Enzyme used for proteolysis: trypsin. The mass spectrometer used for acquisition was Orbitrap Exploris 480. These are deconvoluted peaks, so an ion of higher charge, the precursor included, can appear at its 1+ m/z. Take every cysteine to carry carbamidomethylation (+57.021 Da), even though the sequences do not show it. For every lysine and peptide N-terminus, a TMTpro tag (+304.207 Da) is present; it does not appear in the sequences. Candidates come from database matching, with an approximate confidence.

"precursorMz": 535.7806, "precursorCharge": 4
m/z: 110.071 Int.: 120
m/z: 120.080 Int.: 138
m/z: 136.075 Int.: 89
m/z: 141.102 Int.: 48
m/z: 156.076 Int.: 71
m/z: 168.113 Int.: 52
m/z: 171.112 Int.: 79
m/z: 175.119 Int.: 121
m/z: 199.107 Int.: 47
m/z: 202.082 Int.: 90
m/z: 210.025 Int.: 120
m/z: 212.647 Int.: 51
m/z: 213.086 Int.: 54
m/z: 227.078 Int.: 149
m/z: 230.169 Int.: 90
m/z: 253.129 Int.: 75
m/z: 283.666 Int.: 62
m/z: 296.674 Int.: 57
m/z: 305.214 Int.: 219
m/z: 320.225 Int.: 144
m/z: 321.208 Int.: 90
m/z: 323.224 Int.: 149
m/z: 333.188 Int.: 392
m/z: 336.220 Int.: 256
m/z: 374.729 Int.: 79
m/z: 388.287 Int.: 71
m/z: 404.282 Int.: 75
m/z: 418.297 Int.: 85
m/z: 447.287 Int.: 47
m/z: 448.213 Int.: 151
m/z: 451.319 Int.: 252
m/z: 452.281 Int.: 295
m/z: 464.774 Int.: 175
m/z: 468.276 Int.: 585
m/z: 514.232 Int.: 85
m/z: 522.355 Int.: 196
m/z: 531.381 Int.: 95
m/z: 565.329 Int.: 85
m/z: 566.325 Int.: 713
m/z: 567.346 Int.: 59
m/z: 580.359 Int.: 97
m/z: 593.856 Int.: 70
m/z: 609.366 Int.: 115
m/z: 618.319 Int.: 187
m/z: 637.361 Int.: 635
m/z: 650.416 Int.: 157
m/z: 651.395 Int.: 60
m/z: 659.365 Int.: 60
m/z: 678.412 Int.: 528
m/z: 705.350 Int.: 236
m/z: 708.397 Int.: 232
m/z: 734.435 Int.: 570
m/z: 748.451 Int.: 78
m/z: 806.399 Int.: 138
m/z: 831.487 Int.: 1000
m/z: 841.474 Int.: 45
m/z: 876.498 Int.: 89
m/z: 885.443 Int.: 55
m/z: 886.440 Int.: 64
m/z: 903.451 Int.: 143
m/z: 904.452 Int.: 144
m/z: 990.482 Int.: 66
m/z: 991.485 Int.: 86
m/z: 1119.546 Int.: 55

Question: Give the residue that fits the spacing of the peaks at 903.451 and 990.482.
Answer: The separation is 87.031, consistent with serine (S) at residue mass 87.032.

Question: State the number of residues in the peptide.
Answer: Length: 19 residues.

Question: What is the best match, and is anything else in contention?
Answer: FNAAGGSLQSPTSGIDGTR [99%]

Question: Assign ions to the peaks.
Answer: 566.325 (b2); 637.361 (b3); 333.188 (y3); 452.281 (b1); 705.350 (y7); 708.397 (b4); 305.214 (intact tag); 618.319 (y6); 448.213 (y4); 904.452 (y9 13C); 903.451 (y9); 120.080 (immonium F); 806.399 (y8); 175.119 (y1); 609.366 (a3); 202.082 (GGS internal); 990.482 (y10); 885.443 (y9-H2O)

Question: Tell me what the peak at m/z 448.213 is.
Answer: m/z 448.213 is labelled y4, which refers to the last 4 residues (DGTR), charge 1+.

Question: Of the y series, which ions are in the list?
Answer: y1, y3, y4, y6, y7, y8, y9 and y10.